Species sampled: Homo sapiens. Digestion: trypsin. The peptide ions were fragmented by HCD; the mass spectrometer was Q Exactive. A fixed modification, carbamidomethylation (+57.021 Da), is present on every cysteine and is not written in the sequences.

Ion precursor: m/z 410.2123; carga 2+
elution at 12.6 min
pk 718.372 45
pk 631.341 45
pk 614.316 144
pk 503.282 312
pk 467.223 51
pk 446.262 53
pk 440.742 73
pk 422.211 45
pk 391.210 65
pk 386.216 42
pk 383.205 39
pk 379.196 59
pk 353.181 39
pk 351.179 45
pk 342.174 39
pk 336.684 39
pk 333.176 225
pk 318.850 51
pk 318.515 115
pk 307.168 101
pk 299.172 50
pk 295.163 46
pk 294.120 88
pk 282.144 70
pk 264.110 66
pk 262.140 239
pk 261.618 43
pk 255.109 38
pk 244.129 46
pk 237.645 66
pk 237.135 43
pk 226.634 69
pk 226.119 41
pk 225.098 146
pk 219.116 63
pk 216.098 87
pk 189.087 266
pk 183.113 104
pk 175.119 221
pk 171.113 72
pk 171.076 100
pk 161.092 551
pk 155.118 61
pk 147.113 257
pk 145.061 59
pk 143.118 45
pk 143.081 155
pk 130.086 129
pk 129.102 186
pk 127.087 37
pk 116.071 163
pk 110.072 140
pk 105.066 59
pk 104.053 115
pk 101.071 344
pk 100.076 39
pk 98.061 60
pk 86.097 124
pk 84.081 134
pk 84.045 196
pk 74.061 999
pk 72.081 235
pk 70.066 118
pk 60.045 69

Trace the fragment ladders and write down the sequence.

Precursor neutral mass is 818.410 Da (m/z 410.2123, charge state 2+).

Take water plus a proton (19.018) as the start and read the y series from the C-terminus:
y1 147.113: +128.095 = K
y2 262.140: +115.027 = D
y3 333.176: +71.036 = A
y4 446.262: +113.086 = L/I
y5 503.282: +57.020 = G
y6 631.341: +128.059 = Q
y7 718.372: +87.031 = S
From the last y ion up to MH+: 101.05 = T

The matched sequence, TSQGLADK, has a theoretical mass of 818.413 Da. Telling L from I takes more than these masses.

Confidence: very high
Marked peaks:
imm S 60.045
a1+ 74.061
imm Q-NH3 84.045
imm K-NH3 84.081
imm L/I 86.097
imm Q 101.071
y1-H2O+ 129.102
y1-NH3+ 130.086
internal-GL-CO 143.118
y1+ 147.113
a2+ 161.092
b2-H2O+ 171.076
internal-GL 171.113
b2+ 189.087
internal-SQ 216.098
y2-H2O+ 244.129
y2+ 262.140
internal-QGL 299.172
y6-H2O++ 307.168
y3+ 333.176
y7-NH3++ 351.179
y4+ 446.262
y5+ 503.282
y6-NH3+ 614.316
y6+ 631.341
y7+ 718.372